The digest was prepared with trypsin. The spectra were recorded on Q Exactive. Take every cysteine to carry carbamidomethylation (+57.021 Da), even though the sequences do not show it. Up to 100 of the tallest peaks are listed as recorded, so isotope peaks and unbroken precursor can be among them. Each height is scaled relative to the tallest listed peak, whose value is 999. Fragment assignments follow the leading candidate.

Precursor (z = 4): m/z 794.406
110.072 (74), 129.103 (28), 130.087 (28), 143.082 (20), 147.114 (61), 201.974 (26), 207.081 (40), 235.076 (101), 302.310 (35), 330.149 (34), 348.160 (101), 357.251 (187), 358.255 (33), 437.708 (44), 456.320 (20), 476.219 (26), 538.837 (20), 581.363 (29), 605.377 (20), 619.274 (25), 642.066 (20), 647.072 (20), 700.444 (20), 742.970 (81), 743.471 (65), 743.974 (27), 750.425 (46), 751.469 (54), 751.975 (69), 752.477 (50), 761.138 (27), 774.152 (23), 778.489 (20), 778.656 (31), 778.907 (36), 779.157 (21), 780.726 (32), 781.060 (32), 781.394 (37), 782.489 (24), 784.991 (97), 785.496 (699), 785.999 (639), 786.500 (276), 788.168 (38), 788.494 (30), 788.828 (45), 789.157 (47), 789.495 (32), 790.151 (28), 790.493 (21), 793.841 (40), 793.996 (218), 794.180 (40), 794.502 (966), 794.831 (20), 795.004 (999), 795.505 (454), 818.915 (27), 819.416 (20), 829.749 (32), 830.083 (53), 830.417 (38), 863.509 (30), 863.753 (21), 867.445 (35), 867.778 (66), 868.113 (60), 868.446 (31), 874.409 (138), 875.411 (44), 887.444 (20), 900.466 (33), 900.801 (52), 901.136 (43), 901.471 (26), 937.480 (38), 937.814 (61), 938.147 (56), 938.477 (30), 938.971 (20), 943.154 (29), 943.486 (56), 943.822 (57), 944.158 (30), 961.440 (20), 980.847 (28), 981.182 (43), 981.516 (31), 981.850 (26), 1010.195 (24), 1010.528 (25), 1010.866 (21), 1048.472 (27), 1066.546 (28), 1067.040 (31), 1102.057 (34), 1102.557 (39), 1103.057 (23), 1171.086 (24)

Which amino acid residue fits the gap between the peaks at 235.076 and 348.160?
Observed difference: 113.084. Matching residue: leucine or isoleucine (L/I). Residue mass: 113.084.

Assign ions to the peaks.
147.114 y(1); 357.251 y(3); 456.320 y(4); 750.425 y(6); 863.509 y(7); 818.915 y(14)²⁺; 887.444 y(15)²⁺; 1066.546 y(19)²⁺; 1102.057 y(20)²⁺; 780.726 y(21)³⁺; 829.749 y(22)³⁺; 867.445 y(23)³⁺; 900.466 y(24)³⁺; 943.154 y(25)³⁺; 980.847 y(26)³⁺; 235.076 b(2); 348.160 b(3); 476.219 b(4); 129.103 y(1)-H2O; 130.087 y(1)-NH3; 330.149 b(3)-H2O; 207.081 a(2); 790.151 p-NH3⁴⁺; 110.072 Imm-H; 358.255 y(3)+i; 781.060 y(21)³⁺+i; 781.394 y(21)³⁺+2i; 819.416 y(14)²⁺+i; 830.083 y(22)³⁺+i; 830.417 y(22)³⁺+2i; 867.778 y(23)³⁺+i; 868.113 y(23)³⁺+2i; 868.446 y(23)³⁺+3i; 900.801 y(24)³⁺+i; 901.136 y(24)³⁺+2i; 901.471 y(24)³⁺+3i; 943.486 y(25)³⁺+i; 943.822 y(25)³⁺+2i; 944.158 y(25)³⁺+3i; 981.182 y(26)³⁺+i; 981.516 y(26)³⁺+2i; 981.850 y(26)³⁺+3i; 1067.040 y(19)²⁺+i; 1102.557 y(20)²⁺+i; 1103.057 y(20)²⁺+2i

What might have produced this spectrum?
- M[+15.9949]SIQVLFHATGVTHYSQGNSHLYMVPLK	99%

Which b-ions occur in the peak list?
b2, b3 and b4.

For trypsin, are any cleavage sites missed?
No missed cleavages.